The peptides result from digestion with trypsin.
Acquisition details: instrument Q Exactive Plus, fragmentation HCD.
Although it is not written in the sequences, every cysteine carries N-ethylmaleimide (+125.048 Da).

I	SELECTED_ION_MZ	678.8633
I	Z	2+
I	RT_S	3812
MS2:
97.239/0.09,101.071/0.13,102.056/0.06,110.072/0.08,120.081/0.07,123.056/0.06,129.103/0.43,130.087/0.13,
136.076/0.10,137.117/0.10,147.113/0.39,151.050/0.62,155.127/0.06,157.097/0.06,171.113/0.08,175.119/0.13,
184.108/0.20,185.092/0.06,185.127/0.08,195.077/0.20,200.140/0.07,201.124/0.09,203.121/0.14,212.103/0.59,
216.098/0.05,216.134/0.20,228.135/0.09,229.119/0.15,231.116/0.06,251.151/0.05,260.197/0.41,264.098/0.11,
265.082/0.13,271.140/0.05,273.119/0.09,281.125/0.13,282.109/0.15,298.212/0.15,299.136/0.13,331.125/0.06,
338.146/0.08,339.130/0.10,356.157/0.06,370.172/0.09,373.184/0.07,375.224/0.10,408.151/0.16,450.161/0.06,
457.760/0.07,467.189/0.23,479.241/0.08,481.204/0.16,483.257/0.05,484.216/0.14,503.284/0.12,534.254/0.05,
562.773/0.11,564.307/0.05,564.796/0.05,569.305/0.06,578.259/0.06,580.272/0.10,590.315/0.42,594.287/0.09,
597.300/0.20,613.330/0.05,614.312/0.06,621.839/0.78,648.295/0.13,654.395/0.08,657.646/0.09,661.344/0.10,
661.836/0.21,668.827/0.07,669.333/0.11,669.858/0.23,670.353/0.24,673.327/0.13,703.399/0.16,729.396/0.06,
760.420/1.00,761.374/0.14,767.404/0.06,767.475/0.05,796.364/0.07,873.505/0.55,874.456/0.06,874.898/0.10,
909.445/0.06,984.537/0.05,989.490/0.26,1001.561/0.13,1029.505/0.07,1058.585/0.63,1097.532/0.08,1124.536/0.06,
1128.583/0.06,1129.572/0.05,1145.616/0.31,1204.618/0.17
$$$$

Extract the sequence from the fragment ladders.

With m/z 678.8633 and charge 2+, the precursor has a neutral mass of 1355.712 Da.

The y series goes from the C-terminus, and its starting value is water plus a proton (19.018):
y1 147.113: +128.095 = K
y2 260.197: +113.084 = L/I
y3 375.224: +115.027 = D
y4 503.284: +128.060 = Q
y5 590.315: +87.031 = S
y6 703.399: +113.084 = L/I
y7 760.420: +57.021 = G
y8 873.505: +113.085 = L/I
y9 1001.561: +128.056 = Q
y10 1058.585: +57.024 = G
y11 1145.616: +87.031 = S
Delta mass, final y ion to intact peptide (MH+): 211.10 = possibly N + P (order not shown)

The b series goes from the N-terminus, and its starting value is a proton (1.007):
b2 212.103: +211.096 = possibly N + P (order not shown)
b3 299.136: +87.033 = S
b4 356.157: +57.021 = G
b5 484.216: +128.059 = Q
b6 597.300: +113.084 = L/I
b8 767.404: +170.104 = possibly A + V, or G + L/I (order not shown)
b 1097.532: +330.128 = a gap of unknown composition
From the last b ion to the whole peptide (MH+ - H2O): 241.18 = possibly K + L/I (order not shown)

Reading, N- to C-terminus: [211.096]SGQLGLSQDLK (unresolved stretches are given as masses). Read L as L or I.

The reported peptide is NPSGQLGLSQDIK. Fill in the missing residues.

211.096 = NP (calculated 211.096)
Total: 1355.704 Da calculated, 1355.712 Da from the precursor.

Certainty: 0.99
Annotated peaks: {"y1": 147.113, "y2": 260.197, "y3": 375.224, "y4": 503.284, "y5": 590.315, "y6": 703.399, "y7": 760.420, "y8": 873.505, "y9": 1001.561, "y10": 1058.585, "y11": 1145.616, "y12^2+": 621.839, "b2": 212.103, "b3": 299.136, "b4": 356.157, "b5": 484.216, "b6": 597.300, "b8": 767.404, "b11": 1097.532, "y1-H2O": 129.103, "y1-NH3": 130.087, "y9-NH3": 984.537, "y11-NH3": 1128.583, "y11-H2O^2+": 564.307, "y11-NH3^2+": 564.796, "y12-NH3^2+": 613.330, "b2-NH3": 195.077, "b3-H2O": 281.125, "b3-NH3": 282.109, "b4-H2O": 338.146, "b4-NH3": 339.130, "b5-NH3": 467.189, "b6-NH3": 580.272, "a2": 184.108, "a3": 271.140, "a6": 569.305, "precursor-H2O^2+": 669.858, "precursor-NH3^2+": 670.353, "int(PS-CO)": 157.097, "int(LG)": 171.113, "int(PS)": 185.092, "int(LS)": 201.124, "int(SQ)": 216.098, "int(DI)": 229.119, "int(SGQ)": 273.119, "int(SQD)": 331.125, "int(PSGQ)": 370.172, "int(PSGQL)": 483.257, "imm Q": 101.071}